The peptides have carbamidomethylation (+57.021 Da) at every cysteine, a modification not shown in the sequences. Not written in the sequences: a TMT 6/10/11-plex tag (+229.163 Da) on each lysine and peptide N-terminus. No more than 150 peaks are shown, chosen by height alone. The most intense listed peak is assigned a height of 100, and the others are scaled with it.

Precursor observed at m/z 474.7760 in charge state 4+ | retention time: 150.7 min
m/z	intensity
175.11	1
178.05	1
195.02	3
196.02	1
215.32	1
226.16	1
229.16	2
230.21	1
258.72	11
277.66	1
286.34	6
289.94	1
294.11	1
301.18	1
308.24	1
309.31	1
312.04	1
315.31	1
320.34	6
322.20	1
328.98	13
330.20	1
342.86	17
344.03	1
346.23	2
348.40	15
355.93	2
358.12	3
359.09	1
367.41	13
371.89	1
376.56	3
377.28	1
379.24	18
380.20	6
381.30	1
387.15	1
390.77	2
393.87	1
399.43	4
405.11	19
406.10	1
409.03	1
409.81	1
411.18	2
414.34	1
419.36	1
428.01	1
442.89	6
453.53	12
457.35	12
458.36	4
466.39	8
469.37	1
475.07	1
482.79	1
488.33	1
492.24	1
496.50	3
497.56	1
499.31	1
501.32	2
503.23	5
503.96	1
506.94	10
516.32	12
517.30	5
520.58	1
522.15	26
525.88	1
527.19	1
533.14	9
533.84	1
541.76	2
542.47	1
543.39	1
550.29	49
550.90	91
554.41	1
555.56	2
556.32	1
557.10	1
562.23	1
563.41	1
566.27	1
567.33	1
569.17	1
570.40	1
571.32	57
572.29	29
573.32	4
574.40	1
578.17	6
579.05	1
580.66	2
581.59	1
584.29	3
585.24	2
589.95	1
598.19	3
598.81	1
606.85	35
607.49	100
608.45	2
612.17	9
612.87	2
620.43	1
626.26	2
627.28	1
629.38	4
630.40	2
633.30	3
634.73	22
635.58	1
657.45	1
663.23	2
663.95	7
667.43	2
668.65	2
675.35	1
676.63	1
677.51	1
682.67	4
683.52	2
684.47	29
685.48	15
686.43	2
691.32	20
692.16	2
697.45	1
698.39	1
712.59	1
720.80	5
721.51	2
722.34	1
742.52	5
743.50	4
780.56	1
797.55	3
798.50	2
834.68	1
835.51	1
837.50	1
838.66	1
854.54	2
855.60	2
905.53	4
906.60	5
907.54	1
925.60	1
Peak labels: 258.72 [y4^2], 342.86 [b4^2 or y8-NH3^3], 348.40 [y8^3], 367.41 [y9^3], 379.24 [y3], 380.20 [y3 isotope], 405.11 [y10^3], 453.53 [y7^2], 457.35 [b2], 458.36 [b2 isotope], 496.50 [b7^2], 506.94 [b11^3], 516.32 [y4], 517.30 [y4 isotope], 522.15 [y8^2], 550.29 [y9^2], 571.32 [b3], 572.29 [b3 isotope], 606.85 [y10^2], 629.38 [y5], 634.73 [b9^2], 667.43 [b4-NH3], 684.47 [b4], 685.48 [b4 isotope], 691.32 [b10^2], 742.52 [y6], 797.55 [b5], 798.50 [b5 isotope], 905.53 [y7]
Interpretation: VQNLLGHYLIHGFR
Assignment confidence: 0.99
PTMs: only the fixed ones
Matched intensity: 52%
Bonds covered: 10 of 13
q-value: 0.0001
Protein: tRNA (34-2'-O)-methyltransferase regulator WDR6 (WDR6, Q9NNW5)
Taxon: Homo sapiens
Neutral mass: 1895.075 Da
Stretches of unproven order: V1-Q2, G12-R14

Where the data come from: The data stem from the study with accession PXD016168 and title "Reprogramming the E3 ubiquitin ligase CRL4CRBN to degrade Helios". Sample species: Homo sapiens. Recorded for this sample: run type: fraction series; strain: Jurkat; material: cells; health: T-cell acute lymphoblastic leukemia cell line; time: 4 hours; tmt channels: vehicle (DMSO) x3, ALV1 1 µM, ALV2 1 µM; fraction: 10. Proteolytic enzyme: trypsin. For these measurements the instrument was Orbitrap Fusion Lumos and fragmentation was done by CID. The fragment scans are low resolution (about ±0.5 m/z).